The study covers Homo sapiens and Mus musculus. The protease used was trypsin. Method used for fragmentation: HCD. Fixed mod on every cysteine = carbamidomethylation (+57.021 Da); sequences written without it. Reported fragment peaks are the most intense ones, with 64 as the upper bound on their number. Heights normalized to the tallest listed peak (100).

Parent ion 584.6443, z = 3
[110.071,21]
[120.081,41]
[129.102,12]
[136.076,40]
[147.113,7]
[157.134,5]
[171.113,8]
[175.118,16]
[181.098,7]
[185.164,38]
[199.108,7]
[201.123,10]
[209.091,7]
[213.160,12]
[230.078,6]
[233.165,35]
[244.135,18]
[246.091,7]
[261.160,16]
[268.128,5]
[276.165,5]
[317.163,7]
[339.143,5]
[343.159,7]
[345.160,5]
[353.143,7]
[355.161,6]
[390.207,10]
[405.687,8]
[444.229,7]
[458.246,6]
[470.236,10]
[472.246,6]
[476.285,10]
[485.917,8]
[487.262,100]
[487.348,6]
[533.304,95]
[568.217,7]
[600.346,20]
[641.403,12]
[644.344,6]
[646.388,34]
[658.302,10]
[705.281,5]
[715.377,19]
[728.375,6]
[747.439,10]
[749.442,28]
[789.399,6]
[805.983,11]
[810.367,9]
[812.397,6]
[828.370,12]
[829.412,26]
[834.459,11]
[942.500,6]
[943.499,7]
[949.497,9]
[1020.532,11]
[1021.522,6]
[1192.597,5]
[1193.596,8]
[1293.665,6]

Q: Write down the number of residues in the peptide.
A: The peptide has 17 residues.

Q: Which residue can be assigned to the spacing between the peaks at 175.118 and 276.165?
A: The spacing comes out at 101.047. That corresponds to threonine (T), residue mass 101.048.

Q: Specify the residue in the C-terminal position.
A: Arginine, symbol R.

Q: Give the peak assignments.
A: {"y1": 175.12, "y2": 276.17, "y4": 476.29, "y5": 533.30, "y6": 646.39, "y7": 747.44, "y8": 834.46, "y9": 949.50, "y10": 1020.53, "y13": 1293.67, "b2": 261.16, "a2": 233.17, "Imm-F": 120.08}

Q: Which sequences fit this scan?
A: {"LFPTSSVADSTLGSLTR": "near certain"}

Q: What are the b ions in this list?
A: b2.

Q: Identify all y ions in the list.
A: y1, y2, y4, y5, y6, y7, y8, y9, y10 and y13.

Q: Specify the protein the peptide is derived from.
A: Regulating synaptic membrane exocytosis protein 3 (RIMS3, Q9UJD0, Homo sapiens), residues 276 to 292 (shared; other genes: 1).